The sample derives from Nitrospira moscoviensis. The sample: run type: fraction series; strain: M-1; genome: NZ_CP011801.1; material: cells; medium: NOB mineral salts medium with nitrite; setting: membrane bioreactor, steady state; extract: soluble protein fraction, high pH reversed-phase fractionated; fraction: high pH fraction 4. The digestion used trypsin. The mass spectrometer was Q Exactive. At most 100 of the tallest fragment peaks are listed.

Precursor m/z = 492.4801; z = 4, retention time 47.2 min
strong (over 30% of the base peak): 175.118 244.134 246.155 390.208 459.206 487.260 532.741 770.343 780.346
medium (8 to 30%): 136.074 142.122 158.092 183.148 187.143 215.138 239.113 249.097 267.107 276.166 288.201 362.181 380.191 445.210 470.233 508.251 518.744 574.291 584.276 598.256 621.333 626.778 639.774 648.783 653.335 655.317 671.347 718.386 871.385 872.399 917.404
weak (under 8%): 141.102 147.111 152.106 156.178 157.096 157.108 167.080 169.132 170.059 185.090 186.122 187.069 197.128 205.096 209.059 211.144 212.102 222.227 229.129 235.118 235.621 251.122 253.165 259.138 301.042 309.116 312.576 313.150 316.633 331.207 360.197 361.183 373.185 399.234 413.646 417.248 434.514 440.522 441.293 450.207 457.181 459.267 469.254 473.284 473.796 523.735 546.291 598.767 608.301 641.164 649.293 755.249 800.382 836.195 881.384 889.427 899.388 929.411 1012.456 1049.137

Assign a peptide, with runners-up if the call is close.
HELIDGDHFMTPSPNTR
Reliability: secure

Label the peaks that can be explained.
int PS-CO (157.096); y_1-H2O (157.108); y_1-NH3 (158.092); int PS-H2O (167.080); y_1 (175.118); int PS (185.090); int PN (212.102); y_4-NH3^2 (235.621); a_2 (239.113); y_4^2 (244.134); b_2-H2O (249.097); y_2-NH3 (259.138); b_2 (267.107); y_2 (276.166); int PNT (313.150); b_3-H2O (362.181); y_3-NH3 (373.185); b_3 (380.191); y_3 (390.208); b_8-H2O^2 (450.207); int GDHF (457.181); b_8^2 (459.206); y_4-H2O (469.254); y_4-NH3 (470.233); y_4 (487.260); b_9-H2O^2 (523.735); b_9^2 (532.741); y_5 (574.291); b_10^2 (598.256); b_5 (608.301); b_11-H2O^2 (639.774); b_11^2 (648.783); y_6-H2O (653.335); y_6 (671.347); b_7 (780.346); b_8-H2O (899.388); b_8 (917.404)

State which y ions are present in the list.
y1, y2, y3, y4, y5 and y6.

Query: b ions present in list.
b2, b3, b5, b7, b8, b9, b10 and b11.

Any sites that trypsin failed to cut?
Count: 0.